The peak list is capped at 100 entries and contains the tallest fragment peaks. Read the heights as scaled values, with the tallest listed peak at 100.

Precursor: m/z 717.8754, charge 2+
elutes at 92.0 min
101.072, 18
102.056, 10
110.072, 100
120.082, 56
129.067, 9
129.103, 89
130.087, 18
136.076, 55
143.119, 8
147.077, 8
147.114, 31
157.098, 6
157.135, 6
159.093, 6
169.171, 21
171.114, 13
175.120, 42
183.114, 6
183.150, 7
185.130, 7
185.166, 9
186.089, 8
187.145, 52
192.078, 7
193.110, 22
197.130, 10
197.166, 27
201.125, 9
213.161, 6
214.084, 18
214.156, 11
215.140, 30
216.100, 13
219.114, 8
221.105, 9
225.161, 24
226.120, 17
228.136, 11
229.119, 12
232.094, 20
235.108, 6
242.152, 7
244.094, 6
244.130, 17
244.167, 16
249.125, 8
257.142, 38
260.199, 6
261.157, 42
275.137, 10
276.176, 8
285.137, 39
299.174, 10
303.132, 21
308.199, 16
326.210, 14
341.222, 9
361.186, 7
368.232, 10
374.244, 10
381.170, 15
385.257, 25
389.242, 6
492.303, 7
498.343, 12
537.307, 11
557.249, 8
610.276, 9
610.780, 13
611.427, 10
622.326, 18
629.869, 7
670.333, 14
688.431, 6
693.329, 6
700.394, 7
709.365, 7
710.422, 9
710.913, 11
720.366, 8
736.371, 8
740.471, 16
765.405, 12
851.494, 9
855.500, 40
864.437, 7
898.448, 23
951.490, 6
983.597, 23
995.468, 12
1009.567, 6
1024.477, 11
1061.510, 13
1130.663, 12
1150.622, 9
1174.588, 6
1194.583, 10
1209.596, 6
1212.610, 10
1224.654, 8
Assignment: HFNTGILDYINK
Match probability: 0.99
Chemical formula: C66H99N17O19 | Share of listed intensity explained: 38% | From protein: Protein SEY1 (SEY1, Q9C0L9) | Protein positions: 37-48 | Taxon: Candida albicans | Neutral mass: 1433.736 Da | Order not shown by the fragments: H1-F2, N3-G5, L7-D8
Ions assigned:
mz,ion
110.072,H immonium
120.082,F immonium
129.103,y1-H2O
130.087,y1-NH3
136.076,Y immonium
147.114,y1
244.130,y2-NH3
257.142,a2
261.157,y2
285.137,b2
374.244,y3
381.170,b3-H2O
537.307,y4
557.249,b5
670.333,b6
709.365,precursor-NH3(2+)
898.448,b8
1061.510,b9
1150.622,y10
1174.588,b10

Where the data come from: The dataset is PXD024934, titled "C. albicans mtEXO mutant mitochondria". Organism: Candida albicans. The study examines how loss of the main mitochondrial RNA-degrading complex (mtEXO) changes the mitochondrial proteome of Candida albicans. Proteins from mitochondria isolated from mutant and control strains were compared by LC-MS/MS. Protein cleavage by trypsin. Spectra were acquired by HCD fragmentation; the instrument was LTQ Orbitrap Elite.